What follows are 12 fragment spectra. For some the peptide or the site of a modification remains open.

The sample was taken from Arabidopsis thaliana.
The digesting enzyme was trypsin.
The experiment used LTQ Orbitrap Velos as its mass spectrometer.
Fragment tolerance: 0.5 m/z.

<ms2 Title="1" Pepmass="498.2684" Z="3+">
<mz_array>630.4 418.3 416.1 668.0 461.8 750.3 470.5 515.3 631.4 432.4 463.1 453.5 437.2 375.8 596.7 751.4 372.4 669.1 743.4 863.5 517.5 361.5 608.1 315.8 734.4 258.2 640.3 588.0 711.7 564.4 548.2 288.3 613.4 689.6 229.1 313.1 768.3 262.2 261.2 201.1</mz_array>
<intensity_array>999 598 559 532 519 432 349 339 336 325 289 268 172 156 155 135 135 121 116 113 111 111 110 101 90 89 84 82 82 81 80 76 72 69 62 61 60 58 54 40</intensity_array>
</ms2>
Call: ASNKYWIDVQLR
Confidence: 99%
Could also be: none in contention
Annotated peaks: 288.3 = y2, 416.1 = y3, 515.3 = y4, 258.2 = y4 2+, 630.4 = y5, 315.8 = y5 2+, 743.4 = y6, 372.4 = y6 2+, 668.0 = y10 2+, 711.7 = y11 2+, 201.1 = b4 2+, 564.4 = b5, 750.3 = b6, 375.8 = b6 2+, 863.5 = b7, 432.4 = b7 2+, 613.4 = y5-NH3, 631.4 = y5 isotope, 751.4 = b6 isotope

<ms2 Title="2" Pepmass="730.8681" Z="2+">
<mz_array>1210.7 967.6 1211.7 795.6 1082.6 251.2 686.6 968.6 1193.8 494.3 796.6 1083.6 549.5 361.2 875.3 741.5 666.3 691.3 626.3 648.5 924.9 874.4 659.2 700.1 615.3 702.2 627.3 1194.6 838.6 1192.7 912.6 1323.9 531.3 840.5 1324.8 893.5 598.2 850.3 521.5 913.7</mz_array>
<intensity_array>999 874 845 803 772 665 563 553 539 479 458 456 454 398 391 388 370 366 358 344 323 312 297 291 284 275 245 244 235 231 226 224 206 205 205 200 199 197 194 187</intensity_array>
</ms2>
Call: HLQDGDFVLFNR
Confidence: 99%
Could also be: none in contention
Annotated peaks: 549.5 = y4, 648.5 = y5, 795.6 = y6, 967.6 = y8, 1082.6 = y9, 1210.7 = y10, 1323.9 = y11, 251.2 = b2, 494.3 = b4, 666.3 = b6, 912.6 = b8, 893.5 = y7-NH3, 1192.7 = y10-H2O, 361.2 = b3-H2O, 796.6 = y6 isotope, 968.6 = y8 isotope, 1083.6 = y9 isotope, 1211.7 = y10 isotope, 1324.8 = y11 isotope

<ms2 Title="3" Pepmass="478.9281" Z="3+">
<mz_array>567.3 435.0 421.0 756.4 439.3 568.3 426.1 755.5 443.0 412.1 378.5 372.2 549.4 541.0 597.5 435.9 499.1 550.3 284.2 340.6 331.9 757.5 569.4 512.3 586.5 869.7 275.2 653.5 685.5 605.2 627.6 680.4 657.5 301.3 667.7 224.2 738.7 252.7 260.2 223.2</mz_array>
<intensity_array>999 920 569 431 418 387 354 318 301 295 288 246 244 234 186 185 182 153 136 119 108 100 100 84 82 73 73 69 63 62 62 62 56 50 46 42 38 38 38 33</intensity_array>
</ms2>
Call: [+42.0106]-ALLLNSTMTVAMK
Confidence: 80%
Could also be: none in contention
Annotated peaks: 549.4 = y5, 680.4 = y6, 340.6 = y6 2+, 435.0 = y8 2+, 605.2 = y11 2+, 567.3 = b5, 284.2 = b5 2+, 755.5 = b7, 378.5 = b7 2+, 260.2 = y2-H2O, 331.9 = y6-H2O 2+, 568.3 = b5 isotope

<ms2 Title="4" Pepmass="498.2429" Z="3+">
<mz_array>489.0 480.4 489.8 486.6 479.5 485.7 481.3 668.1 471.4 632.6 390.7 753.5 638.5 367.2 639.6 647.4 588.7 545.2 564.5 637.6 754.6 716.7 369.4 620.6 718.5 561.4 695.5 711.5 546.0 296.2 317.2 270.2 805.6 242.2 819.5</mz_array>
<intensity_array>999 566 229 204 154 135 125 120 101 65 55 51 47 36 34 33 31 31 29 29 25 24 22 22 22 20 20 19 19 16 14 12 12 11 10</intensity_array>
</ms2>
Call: ASASSVNASGSHYVR
Confidence: 90%
Could also be: none in contention
Annotated peaks: 718.5 = y6, 545.2 = y10 2+, 588.7 = y11 2+, 632.6 = y12 2+, 668.1 = y13 2+

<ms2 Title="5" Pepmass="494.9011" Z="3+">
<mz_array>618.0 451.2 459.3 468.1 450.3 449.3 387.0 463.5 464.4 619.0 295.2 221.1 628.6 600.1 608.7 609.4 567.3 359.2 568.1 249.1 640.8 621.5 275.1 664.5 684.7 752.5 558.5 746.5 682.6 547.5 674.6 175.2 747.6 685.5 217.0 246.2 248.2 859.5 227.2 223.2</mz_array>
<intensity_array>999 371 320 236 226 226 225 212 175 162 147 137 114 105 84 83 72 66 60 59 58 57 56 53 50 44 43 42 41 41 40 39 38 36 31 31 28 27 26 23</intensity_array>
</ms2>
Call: TFTSEM[+15.9949]GLQSHTK
Confidence: 90%
Could also be: none in contention
Annotated peaks: 248.2 = y2, 600.1 = y5, 459.3 = y8 2+, 567.3 = y10 2+, 618.0 = y11 2+, 249.1 = b2, 450.3 = y8-H2O 2+, 221.1 = a2

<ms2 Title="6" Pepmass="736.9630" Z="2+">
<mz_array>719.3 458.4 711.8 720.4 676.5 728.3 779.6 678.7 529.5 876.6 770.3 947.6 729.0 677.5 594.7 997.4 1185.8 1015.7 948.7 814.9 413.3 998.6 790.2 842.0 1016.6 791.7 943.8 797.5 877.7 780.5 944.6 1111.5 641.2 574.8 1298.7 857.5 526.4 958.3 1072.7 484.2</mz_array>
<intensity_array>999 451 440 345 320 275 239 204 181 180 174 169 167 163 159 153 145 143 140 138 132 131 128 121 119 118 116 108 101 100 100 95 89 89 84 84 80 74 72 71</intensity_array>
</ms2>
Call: VISLIASLFAGILR
Confidence: 99%
Could also be: none in contention
Annotated peaks: 458.4 = y4, 529.5 = y5, 676.5 = y6, 876.6 = y8, 947.6 = y9, 413.3 = b4, 526.4 = b5, 797.5 = b8, 1015.7 = b10, 1072.7 = b11, 1185.8 = b12, 1298.7 = b13, 779.6 = b8-H2O, 728.3 = prec-H2O 2+, 677.5 = y6 isotope, 780.5 = b8-H2O isotope, 877.7 = y8 isotope

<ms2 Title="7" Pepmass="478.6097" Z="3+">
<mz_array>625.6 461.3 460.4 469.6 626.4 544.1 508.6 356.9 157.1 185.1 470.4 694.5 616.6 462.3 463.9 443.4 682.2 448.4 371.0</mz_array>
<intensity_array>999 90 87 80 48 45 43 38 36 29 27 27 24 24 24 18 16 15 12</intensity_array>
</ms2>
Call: AIYAHALSVFLTK
Confidence: 90%
Could also be: none in contention
Annotated peaks: 694.5 = y6, 544.1 = y10 2+, 625.6 = y11 2+, 185.1 = b2, 463.9 = b9 2+, 616.6 = y11-H2O 2+, 157.1 = a2

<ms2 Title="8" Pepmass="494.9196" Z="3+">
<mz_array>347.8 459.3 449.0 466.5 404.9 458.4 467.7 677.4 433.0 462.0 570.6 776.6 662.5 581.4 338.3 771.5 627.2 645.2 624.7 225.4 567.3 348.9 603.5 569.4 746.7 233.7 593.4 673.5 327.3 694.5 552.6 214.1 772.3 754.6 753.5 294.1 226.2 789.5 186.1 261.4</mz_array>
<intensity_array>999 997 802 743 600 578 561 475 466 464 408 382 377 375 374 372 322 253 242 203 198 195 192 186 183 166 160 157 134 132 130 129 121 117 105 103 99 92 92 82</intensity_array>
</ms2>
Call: ETLKDSDLDKYR
Confidence: 99%
Could also be: none in contention
Annotated peaks: 338.3 = y2, 466.5 = y3, 581.4 = y4, 694.5 = y5, 347.8 = y5 2+, 449.0 = y7 2+, 570.6 = y9 2+, 627.2 = y10 2+, 677.4 = y11 2+, 789.5 = b7, 569.4 = b5-H2O

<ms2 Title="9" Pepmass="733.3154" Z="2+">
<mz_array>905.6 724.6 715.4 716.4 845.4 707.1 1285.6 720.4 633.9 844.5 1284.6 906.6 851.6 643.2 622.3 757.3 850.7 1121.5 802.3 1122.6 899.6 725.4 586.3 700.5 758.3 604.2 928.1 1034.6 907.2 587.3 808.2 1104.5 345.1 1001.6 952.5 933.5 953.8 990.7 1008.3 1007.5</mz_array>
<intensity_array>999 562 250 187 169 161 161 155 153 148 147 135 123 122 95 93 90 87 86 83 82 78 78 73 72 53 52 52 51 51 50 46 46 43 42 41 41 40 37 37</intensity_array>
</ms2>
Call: GLGGSSYSGGGPGSYY
Confidence: 99%
Could also be: none in contention
Annotated peaks: 345.1 = y2, 586.3 = y5, 643.2 = y6, 700.5 = y7, 757.3 = y8, 844.5 = y9, 1007.5 = y10, 622.3 = b7, 1034.6 = b13, 1121.5 = b14, 1284.6 = b15, 604.2 = b7-H2O, 1104.5 = b14-NH3, 724.6 = prec-H2O 2+

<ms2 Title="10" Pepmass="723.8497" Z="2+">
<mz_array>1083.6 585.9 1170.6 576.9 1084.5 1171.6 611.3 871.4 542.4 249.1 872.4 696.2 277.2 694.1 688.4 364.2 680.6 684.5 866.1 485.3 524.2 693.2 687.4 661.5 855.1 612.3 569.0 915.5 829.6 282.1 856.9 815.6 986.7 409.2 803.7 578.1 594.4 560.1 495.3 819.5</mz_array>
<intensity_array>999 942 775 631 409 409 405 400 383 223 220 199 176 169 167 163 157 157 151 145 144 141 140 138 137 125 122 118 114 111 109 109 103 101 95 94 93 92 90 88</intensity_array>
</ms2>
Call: YLSPDFLSDFSR
Confidence: 98%
Could also be: none in contention
Annotated peaks: 409.2 = y3, 524.2 = y4, 611.3 = y5, 871.4 = y7, 1083.6 = y9, 542.4 = y9 2+, 1170.6 = y10, 585.9 = y10 2+, 277.2 = b2, 364.2 = b3, 576.9 = y10-H2O 2+, 249.1 = a2, 612.3 = y5 isotope, 872.4 = y7 isotope, 1084.5 = y9 isotope, 1171.6 = y10 isotope

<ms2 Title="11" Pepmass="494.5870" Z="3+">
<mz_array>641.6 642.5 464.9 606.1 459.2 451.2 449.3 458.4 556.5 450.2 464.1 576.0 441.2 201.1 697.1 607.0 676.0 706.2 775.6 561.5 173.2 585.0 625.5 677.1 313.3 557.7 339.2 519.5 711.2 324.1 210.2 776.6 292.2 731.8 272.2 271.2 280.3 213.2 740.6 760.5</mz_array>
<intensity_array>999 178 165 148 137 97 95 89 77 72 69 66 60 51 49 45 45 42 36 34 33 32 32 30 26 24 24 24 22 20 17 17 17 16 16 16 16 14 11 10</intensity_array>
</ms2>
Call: GAALGC[+57.0215]FVKSC[+57.0215]RR
Confidence: 70%
Could also be: none in contention
Annotated peaks: 706.2 = y5, 556.5 = y8 2+, 641.6 = y10 2+, 339.2 = b7 2+

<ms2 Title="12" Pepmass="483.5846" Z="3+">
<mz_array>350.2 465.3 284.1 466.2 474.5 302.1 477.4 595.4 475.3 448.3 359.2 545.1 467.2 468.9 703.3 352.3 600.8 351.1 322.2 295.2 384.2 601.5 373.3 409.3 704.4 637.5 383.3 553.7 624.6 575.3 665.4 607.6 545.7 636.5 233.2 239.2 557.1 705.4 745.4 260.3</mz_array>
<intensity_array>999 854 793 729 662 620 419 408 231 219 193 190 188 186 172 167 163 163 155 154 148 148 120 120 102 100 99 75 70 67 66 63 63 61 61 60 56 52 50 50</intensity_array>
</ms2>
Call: unassigned